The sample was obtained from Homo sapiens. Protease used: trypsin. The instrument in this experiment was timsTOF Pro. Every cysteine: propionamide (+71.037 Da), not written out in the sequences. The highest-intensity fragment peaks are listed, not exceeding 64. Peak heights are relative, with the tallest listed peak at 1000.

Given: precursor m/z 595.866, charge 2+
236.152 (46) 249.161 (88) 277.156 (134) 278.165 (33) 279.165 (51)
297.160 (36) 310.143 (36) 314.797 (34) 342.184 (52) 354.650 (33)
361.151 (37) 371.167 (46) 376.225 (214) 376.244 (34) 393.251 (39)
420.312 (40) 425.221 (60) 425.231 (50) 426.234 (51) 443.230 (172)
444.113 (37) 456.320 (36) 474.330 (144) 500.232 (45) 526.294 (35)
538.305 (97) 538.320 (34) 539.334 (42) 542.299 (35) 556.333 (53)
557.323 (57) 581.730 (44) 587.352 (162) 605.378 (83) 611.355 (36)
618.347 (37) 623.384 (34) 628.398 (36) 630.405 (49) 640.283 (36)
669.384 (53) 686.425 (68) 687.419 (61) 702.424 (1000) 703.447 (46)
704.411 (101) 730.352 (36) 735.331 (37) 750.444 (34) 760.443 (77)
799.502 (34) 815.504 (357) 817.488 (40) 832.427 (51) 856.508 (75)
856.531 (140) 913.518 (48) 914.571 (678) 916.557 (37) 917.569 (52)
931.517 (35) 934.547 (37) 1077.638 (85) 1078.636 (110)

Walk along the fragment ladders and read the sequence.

The precursor ion at m/z 595.866 carries charge 2+, so its neutral mass is 1189.717 Da.

Take water plus a proton (19.018) as the start and read the y series from the C-terminus:
y(n) 474.330: +455.312 = a stretch that the mass alone does not identify
y(n) 605.378: +131.048 = M
y(n) 702.424: +97.046 = P
y(n) 815.504: +113.080 = L/I
y(n) 914.571: +99.067 = V
y(n) 1077.638: +163.067 = Y
Difference between MH+ and the last y ion: 113.09 = L/I

b series | from N-terminus | start H+ (1.007):
b2 277.156: +276.149 = a mass that would fit L/I + Y
b3 376.225: +99.069 = V
b(n) 931.517: +555.292 = a stretch that the mass alone does not identify
What remains between the final b ion and the whole peptide (MH+, less water)? 241.20 = a mass that would fit K + L/I

From b 931.517, y 474.330 and the neutral mass: 214.12 = a mass that would fit D + V, or L/I + T

That gives LYVLPM{214.12}{241.20}; these steps do not settle the rest. L stands for leucine or isoleucine, which have the same mass.

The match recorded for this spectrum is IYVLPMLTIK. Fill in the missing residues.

214.12 Da is LT, whose residues add up to 214.132.
241.20 Da is IK, whose residues add up to 241.179.
Peptide mass: 1189.714 Da (calculated).

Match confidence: 99%
Fragment ions: 249.161 -> a2, 277.156 -> b2, 342.184 -> LPM internal, 376.225 -> b3, 443.230 -> PMLT internal, 456.320 -> y4-H2O, 474.330 -> y4, 587.352 -> p-NH3++, 605.378 -> y5, 702.424 -> y6, 815.504 -> y7, 913.518 -> b8-H2O, 914.571 -> y8, 931.517 -> b8, 1077.638 -> y9, 1078.636 -> y9 M+1